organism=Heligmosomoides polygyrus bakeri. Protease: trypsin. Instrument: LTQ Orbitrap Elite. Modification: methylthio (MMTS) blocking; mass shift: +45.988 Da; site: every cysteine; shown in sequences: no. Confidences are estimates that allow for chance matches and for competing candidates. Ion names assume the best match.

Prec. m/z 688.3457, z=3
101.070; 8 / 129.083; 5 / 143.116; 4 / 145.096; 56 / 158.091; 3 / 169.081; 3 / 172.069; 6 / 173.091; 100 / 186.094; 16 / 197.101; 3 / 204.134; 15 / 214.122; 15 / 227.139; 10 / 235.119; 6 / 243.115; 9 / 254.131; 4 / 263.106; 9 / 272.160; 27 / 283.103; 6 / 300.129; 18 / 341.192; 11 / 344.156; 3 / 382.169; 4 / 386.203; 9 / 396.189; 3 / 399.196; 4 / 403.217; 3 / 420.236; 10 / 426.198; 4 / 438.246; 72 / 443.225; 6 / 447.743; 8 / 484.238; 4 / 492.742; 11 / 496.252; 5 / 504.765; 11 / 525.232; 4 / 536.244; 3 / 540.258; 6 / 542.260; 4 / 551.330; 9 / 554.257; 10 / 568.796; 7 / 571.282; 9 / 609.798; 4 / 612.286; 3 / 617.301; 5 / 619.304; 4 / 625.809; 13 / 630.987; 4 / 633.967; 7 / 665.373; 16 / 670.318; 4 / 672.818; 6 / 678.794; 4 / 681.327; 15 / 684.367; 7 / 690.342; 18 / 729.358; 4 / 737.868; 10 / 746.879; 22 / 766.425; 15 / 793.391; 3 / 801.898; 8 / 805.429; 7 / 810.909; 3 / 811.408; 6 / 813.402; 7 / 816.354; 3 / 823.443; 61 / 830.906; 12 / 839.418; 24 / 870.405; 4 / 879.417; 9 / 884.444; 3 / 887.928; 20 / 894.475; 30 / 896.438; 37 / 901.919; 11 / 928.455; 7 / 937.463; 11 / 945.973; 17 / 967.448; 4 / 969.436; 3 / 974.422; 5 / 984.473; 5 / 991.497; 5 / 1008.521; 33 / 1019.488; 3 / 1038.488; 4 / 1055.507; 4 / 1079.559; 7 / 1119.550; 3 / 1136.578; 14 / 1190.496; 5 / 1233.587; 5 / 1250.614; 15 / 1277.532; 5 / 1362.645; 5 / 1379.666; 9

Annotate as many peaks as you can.
101.070 -> imm(Q), 145.096 -> a2, 173.091 -> b2, 204.134 -> y2, 235.119 -> internal PH, 272.160 -> b3, 300.129 -> internal NGQ, 341.192 -> y3, 344.156 -> internal NAGT, 386.203 -> b4, 399.196 -> internal VNGQ, 403.217 -> y8-H2O 2+, 420.236 -> y4-H2O, 426.198 -> b5-NH3, 438.246 -> y4, 443.225 -> b5, 447.743 -> y9 2+, 496.252 -> y10-NH3 2+, 504.765 -> y10 2+, 551.330 -> y5, 554.257 -> b6-NH3, 568.796 -> y12 2+, 571.282 -> b6, 617.301 -> y13-NH3 2+, 625.809 -> y13 2+, 630.987 -> y19 3+, 665.373 -> y6, 681.327 -> y14-H2O 2+, 684.367 -> b7, 690.342 -> y14 2+, 737.868 -> y15-H2O 2+, 746.879 -> y15 2+, 766.425 -> y7, 801.898 -> y16-H2O 2+, 805.429 -> y8-H2O, 810.909 -> y16 2+, 811.408 -> y16 2+ M+1, 813.402 -> b8, 823.443 -> y8, 830.906 -> y17-NH3 2+, 839.418 -> y17 2+, 887.928 -> y18-NH3 2+, 894.475 -> y9, 896.438 -> y18 2+, 937.463 -> y19-NH3 2+, 945.973 -> y19 2+, 967.448 -> b10-NH3, 984.473 -> b10, 991.497 -> y10-NH3, 1008.521 -> y10, 1038.488 -> b11-NH3, 1055.507 -> b11, 1079.559 -> y11, 1119.550 -> y12-NH3, 1136.578 -> y12, 1233.587 -> y13-NH3, 1250.614 -> y13, 1362.645 -> y14-NH3, 1379.666 -> y14

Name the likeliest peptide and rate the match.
{"TAVNGQLQ[Deamidated]NGANAGTNLPHGK": "confident, 98%"}